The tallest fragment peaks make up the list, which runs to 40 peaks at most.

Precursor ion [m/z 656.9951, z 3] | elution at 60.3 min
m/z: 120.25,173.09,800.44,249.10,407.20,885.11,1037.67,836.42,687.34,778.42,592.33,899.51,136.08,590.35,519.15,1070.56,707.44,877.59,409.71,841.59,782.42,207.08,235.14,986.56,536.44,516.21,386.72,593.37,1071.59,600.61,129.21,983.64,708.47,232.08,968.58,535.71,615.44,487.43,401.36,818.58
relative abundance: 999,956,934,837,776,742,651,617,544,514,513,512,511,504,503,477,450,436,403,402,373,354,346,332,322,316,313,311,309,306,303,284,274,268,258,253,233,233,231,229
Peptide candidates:
1. SISHDFLVSFEDGKPYK, probability 0.99
Elemental formula: C91H133N21O28
Calculated monoisotopic mass: 1967.9629 Da
Precursor mass error: +0.3 ppm
Backbone bonds with an ion: 10 of 16
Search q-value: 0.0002
Protein match: MucR family transcriptional regulator (BK022_13620, A0A1S1P548)
Species: Methylorubrum extorquens
Neutral mass: 1967.963 Da
Stretches of unproven order: S1-I2, H4-F6, G13-K14, P15-K17
Labelled peaks: {"y3": 407.20, "y5": 592.33, "y6": 707.44, "y7": 836.42, "y8": 983.64, "y9": 1070.56, "y9^2": 535.71, "y14^2": 841.59, "y15^2": 885.11, "y15^3": 590.35, "b6": 687.34, "b7": 800.44, "b8": 899.51, "b9": 986.56, "y7-18": 818.58, "b9-18": 968.58, "a2": 173.09, "F immonium": 120.25, "Y immonium": 136.08, "y9 13C": 1071.59}

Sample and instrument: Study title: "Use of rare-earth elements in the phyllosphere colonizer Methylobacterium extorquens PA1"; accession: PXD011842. In terms of species, the sample is from Methylorubrum extorquens PA1. Recorded for this sample: strain: PA1; material: bacterial cells. The proteins were cleaved with trypsin. Precursors were fragmented using HCD; instrument: Orbitrap Fusion. Expect fragment mass errors of up to 0.5 m/z.